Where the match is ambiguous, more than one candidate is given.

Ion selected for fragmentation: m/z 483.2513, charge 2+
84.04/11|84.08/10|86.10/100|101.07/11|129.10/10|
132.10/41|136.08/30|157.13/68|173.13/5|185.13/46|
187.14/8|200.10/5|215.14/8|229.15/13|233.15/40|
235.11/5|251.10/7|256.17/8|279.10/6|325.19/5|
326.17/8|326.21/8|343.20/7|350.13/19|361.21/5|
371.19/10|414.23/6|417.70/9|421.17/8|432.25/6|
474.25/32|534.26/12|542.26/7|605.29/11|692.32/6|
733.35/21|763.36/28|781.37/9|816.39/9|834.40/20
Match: ALADYAQTI [confident]
Modifications: none
Chemical formula: C43H68N10O15
Error: +1.5 ppm
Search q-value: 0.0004
Protein's organism: Homo sapiens
Measured neutral mass: 964.488 Da
Annotation: {"86.10": "imm L/I", "157.13": "a2+", "185.13": "b2+", "132.10": "y1+", "233.15": "y2+", "474.25": "prec-H2O++", "136.08": "imm Y", "763.36": "y7-H2O+", "733.35": "b7+", "834.40": "b8+", "350.13": "internal ADY", "534.26": "b5+", "84.04": "imm Q-NH3", "101.07": "imm Q", "605.29": "b6+", "371.19": "b4+", "781.37": "y7+", "816.39": "b8-H2O+", "215.14": "y2-H2O+", "421.17": "internal ADYA", "256.17": "b3+", "343.20": "y3-H2O+", "251.10": "internal DY-CO", "279.10": "internal DY", "692.32": "y6-H2O+", "414.23": "y4-H2O+", "432.25": "y4+", "235.11": "internal YA", "200.10": "internal AQ", "361.21": "y3+"}

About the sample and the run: The material is from Homo sapiens. The sample: run type: fraction series; strain: SK-N-MC expressing HLA-A*02:01; material: cells; health: Ewing sarcoma; treatment: interferon gamma; dose: 100 IU/mL; time: 24 h; extract: HLA class I peptides (bb7.2 immunoprecipitation); fraction: 8. Keep in mind that nobody digested this sample with a protease before measuring it. MS2 spectra: HCD, acquired on Orbitrap Fusion.